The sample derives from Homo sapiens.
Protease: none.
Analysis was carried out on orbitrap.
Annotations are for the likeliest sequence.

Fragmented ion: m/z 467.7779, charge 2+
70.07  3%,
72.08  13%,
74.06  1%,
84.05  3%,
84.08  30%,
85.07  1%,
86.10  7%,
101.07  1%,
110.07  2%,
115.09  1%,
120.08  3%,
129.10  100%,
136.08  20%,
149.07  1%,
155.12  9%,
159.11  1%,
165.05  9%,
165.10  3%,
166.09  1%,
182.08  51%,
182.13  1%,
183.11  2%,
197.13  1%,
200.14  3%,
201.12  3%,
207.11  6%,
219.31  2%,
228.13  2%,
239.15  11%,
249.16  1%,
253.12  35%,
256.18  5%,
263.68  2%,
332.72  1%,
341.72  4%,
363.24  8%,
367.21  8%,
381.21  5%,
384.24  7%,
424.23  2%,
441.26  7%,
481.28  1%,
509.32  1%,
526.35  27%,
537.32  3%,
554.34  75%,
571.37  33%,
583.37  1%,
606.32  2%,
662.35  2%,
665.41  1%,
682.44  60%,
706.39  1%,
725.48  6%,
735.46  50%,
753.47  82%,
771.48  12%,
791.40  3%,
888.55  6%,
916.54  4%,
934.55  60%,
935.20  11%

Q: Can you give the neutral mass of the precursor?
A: 933.541 Da, found by subtracting 1.00728 from the m/z and multiplying the difference by 2.

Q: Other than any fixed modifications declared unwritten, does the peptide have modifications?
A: No reportable modification.

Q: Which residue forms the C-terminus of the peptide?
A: Tyrosine, symbol Y.

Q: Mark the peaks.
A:
182.08,y1
253.12,y2
381.21,y3
256.18,b2
384.24,b3
441.26,b4
554.34,b5
682.44,b6
341.72,b6(2+)
753.47,b7
662.35,y6-17
239.15,b2-17
367.21,b3-17
424.23,b4-17
537.32,b5-17
665.41,b6-17
332.72,b6-18(2+)
735.46,b7-18
526.35,a5
725.48,a7
934.55,parent
200.14,int KA
72.08,imm. V
84.05,imm. Q-17
84.08,imm. K-17
86.10,imm. L/I
101.07,imm. Q
136.08,imm. Y

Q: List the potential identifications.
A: VRQGLKAY
Confidence in the match: near certain